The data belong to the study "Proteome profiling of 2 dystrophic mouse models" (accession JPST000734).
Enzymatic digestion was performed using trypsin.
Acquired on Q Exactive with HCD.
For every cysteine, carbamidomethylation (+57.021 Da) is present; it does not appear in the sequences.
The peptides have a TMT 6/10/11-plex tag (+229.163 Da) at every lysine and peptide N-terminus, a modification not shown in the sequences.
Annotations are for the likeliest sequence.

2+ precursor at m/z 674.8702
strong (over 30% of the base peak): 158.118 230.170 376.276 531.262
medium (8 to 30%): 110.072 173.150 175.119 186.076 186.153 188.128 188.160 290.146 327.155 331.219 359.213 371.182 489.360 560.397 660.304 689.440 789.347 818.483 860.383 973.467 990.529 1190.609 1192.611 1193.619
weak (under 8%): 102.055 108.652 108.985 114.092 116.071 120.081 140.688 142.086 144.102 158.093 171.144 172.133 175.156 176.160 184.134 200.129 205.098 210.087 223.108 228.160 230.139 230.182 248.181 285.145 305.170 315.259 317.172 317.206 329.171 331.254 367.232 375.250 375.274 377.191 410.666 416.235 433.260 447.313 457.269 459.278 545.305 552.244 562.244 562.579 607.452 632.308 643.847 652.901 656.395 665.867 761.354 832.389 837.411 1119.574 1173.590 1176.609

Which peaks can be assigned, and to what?
  376.276 y1
  489.360 y2
  560.397 y3
  689.440 y4
  818.483 y5
  990.529 y7
  359.213 b1
  416.235 b2
  531.262 b3
  660.304 b4
  789.347 b5
  860.383 b6
  973.467 b7
  331.219 a1
  632.308 a4
  761.354 a5
  832.389 a6
  665.867 parent-H2O(2+)
  102.055 immonium E
  230.170 intact tag

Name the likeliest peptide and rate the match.
EGDEEALK
Reliability: 0.99

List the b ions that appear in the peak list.
b1, b2, b3, b4, b5, b6 and b7.

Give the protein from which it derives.
Ankyrin repeat and SOCS box protein 2 (Asb2, Q8K0L0), residues 115 to 122.

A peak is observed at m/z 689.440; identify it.
For m/z 689.440, the assignment is y4: the last 4 residues (EALK), charge 1+.